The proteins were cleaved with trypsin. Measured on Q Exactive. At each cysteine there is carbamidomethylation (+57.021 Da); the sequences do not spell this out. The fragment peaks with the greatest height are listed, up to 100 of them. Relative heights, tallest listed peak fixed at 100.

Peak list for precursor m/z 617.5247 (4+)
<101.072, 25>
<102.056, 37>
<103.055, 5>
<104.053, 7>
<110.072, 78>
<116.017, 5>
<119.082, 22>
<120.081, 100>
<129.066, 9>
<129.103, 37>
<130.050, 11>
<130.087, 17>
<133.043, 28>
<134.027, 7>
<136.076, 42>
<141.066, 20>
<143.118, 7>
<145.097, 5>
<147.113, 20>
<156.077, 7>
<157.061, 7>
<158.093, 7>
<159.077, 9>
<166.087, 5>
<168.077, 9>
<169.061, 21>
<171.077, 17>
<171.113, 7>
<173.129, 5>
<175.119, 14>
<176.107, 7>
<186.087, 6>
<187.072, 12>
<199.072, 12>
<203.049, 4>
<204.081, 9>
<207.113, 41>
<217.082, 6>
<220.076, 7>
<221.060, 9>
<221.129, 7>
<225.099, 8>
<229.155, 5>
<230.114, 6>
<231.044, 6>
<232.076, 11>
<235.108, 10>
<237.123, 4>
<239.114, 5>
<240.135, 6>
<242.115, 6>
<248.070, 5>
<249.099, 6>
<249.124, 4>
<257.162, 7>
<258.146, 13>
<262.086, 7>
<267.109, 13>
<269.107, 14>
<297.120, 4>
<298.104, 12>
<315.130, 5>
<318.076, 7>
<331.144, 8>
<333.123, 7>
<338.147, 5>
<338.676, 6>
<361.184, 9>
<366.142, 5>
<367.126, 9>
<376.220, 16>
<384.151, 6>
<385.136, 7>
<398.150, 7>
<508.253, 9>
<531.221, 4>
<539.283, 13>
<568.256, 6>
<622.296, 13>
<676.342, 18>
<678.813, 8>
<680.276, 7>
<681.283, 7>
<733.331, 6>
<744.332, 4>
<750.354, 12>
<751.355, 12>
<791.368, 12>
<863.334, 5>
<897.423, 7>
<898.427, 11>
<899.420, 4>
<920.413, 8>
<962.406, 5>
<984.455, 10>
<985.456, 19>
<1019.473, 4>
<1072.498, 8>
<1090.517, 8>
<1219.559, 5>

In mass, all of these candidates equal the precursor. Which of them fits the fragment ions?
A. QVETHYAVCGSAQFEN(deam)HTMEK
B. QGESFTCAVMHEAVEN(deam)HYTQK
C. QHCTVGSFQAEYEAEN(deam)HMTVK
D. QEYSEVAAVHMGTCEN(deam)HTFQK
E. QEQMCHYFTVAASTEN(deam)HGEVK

B.

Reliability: high, 99%
Fragment annotation:
120.081: Imm-F
110.072: Imm-H
136.076: Imm-Y
207.113: internal SF-CO
129.103: y1-H2O
102.056: Imm-E
133.043: Imm-C(cam)
101.072: a1
169.061: b2-NH3
147.113: y1
676.342: y5
130.087: y1-NH3
376.220: y3
269.107: internal MH
539.283: y4
267.109: internal HE
258.146: y2-NH3
298.104: b3-NH3
199.072: internal ES-H2O
791.368: y6
187.072: internal GE
232.076: internal CA
235.108: internal SF
159.077: internal GE-CO
168.077: b2-H2O
204.081: internal CA-CO
331.144: internal CAV
1072.498: y9-H2O
678.813: y11++
920.413: y7
1090.517: y9
171.113: internal AV
398.150: internal MHE
104.053: Imm-M
221.129: internal FT-CO
143.118: internal AV-CO
333.123: internal TCA
385.136: b4-NH3
680.276: b12-H2O++
257.162: y2-H2O
262.086: internal TC
158.093: a2
338.676: y5++
384.151: b4-H2O
217.082: internal ES
230.114: internal TQ
249.099: internal HE-H2O
186.087: b2
239.114: internal HE-CO
315.130: b3
1219.559: y10
962.406: b9-H2O
863.334: b8-H2O
338.147: internal HEA
249.124: internal FT
1019.473: y8
297.120: b3-H2O
744.332: y12++
531.221: b5-H2O